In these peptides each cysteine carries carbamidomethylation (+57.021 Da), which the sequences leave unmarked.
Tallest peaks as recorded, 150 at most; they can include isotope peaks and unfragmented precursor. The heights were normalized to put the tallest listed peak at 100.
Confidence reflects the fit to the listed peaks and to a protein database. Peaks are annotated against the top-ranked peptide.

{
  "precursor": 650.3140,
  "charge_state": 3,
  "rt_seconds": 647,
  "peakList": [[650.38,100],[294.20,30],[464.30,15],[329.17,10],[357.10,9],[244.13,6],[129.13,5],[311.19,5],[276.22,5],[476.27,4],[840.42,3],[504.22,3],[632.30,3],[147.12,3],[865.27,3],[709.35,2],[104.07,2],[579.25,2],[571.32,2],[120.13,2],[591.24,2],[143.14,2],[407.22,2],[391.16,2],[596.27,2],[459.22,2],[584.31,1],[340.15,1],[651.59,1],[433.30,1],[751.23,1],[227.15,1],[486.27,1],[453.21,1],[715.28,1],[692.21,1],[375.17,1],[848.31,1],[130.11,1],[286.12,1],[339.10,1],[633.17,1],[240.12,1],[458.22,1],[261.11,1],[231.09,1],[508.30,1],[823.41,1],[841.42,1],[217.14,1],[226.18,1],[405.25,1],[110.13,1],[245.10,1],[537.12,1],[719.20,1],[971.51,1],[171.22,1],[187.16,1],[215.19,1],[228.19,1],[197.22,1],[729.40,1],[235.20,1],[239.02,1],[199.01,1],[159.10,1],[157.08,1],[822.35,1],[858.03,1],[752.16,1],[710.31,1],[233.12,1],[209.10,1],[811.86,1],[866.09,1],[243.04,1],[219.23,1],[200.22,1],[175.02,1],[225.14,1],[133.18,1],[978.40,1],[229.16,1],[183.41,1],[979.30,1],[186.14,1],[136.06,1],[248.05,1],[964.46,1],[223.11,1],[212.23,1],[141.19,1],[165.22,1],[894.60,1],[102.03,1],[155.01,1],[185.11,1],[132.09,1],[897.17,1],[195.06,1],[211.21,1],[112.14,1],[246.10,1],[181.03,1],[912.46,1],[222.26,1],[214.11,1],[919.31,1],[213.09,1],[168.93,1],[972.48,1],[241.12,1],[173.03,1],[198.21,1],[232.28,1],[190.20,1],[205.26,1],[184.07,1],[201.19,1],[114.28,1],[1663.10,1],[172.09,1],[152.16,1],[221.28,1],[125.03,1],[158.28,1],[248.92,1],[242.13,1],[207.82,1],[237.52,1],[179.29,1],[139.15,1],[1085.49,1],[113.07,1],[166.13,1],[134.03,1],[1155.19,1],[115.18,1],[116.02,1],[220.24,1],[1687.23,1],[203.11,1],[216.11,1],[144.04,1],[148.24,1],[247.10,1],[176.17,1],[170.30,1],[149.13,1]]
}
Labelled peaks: 104.07 imm M, 147.12 y1, 240.12 b2-NH3, 244.13 y2-NH3, 261.11 y2, 357.10 y3-H2O, 375.17 y3, 433.30 y7^2, 504.22 y4, 579.25 b5-NH3, 591.24 y5, 596.27 b5, 709.35 b6, 710.31 b6+i, 751.23 y6, 752.16 y6+i, 823.41 b7-NH3, 840.42 b7, 841.42 b7+i, 848.31 y7-NH3, 865.27 y7, 866.09 y7+i
Possible peptides:
1. KQPELLMMLNCSENNK 99%
Modified residues: only the fixed ones | Chemical formula: C80H137N23O27S3 | Calculated monoisotopic mass: 1947.9216 Da | Intensity explained: 17% | Bonds covered: 10 of 15 | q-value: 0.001

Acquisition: Digestion protease: trypsin. Instrument used: Orbitrap Fusion Lumos. Fragment masses are of low resolution, good to about 0.5 m/z.